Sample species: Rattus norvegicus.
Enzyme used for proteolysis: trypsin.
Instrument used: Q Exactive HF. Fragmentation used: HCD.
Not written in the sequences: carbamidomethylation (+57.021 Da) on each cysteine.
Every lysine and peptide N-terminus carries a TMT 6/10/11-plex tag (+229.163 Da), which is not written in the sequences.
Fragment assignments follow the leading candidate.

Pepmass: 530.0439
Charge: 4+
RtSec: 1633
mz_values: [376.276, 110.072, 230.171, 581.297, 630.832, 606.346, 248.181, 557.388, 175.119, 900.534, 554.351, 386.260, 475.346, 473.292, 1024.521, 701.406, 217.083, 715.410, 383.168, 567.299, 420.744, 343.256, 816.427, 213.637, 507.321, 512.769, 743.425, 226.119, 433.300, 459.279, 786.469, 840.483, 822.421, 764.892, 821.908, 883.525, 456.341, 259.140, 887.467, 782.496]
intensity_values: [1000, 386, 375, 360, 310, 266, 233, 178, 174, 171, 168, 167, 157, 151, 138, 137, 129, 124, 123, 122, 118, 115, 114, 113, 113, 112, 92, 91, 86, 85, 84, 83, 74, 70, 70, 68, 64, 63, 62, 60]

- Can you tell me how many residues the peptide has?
  The peptide is 17 residues long.

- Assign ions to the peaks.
  110.072 imm(H) | 230.171 whole tag | 376.276 y1 | 383.168 int. PGGGN | 386.260 b2 | 420.744 y7-NH3++ | 473.292 b3 | 475.346 y2 | 512.769 b8++ | 581.297 b9++ | 630.832 b10++ | 701.406 b5 | 743.425 y6-NH3 | 764.892 b14++ | 816.427 b6 | 821.908 b15++ | 840.483 y7-NH3 | 887.467 b7 | 1024.521 b8

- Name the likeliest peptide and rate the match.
  VGSLDN(deam)AHHVPGGGNVK
Confidence in the match: 99%

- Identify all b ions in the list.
  b2, b3, b5, b6, b7, b8, b9, b10, b14 and b15.

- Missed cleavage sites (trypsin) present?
  None were missed.

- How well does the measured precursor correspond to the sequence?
  The calculated m/z comes out at 530.0431, for an error of +1.6 ppm.